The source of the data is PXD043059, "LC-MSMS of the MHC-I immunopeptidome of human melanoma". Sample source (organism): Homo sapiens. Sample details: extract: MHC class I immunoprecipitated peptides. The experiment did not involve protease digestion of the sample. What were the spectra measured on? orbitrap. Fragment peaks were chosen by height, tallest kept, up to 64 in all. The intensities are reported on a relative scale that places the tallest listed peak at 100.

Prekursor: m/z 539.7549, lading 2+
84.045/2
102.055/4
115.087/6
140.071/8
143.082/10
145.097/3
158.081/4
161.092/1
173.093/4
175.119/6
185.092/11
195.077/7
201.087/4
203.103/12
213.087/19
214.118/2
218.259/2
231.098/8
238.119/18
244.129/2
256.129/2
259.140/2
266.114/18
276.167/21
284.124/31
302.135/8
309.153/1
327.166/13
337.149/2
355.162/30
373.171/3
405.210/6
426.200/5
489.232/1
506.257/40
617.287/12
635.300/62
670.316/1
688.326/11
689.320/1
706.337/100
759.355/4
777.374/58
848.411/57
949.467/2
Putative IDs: {"ETAAAETETR": "99%"}
Formula: C42H71N13O20
Theoretical neutral mass: 1077.4938 Da
Precursor error: +1.3 ppm
Explained intensity: 85%
Bonds covered: 9 of 9
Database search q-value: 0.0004
Residues the ladder does not order: none
Interpreted peaks:
84.045  imm E-H2O
102.055  a1
115.087  int. AA-CO
143.082  int. AA
145.097  int. TA-CO
173.093  int. TA
175.119  y1
201.087  int. AE
203.103  a2
213.087  b2-H2O
214.118  int. AAA
231.098  b2
244.129  int. TAA
259.140  y2-NH3
276.167  y2
284.124  b3-H2O
302.135  b3
355.162  b4-H2O
373.171  b4
405.210  y3
426.200  b5-H2O
489.232  y4-NH3
506.257  y4
617.287  y5-H2O
635.300  y5
688.326  y6-H2O
706.337  y6
777.374  y7
848.411  y8
949.467  y9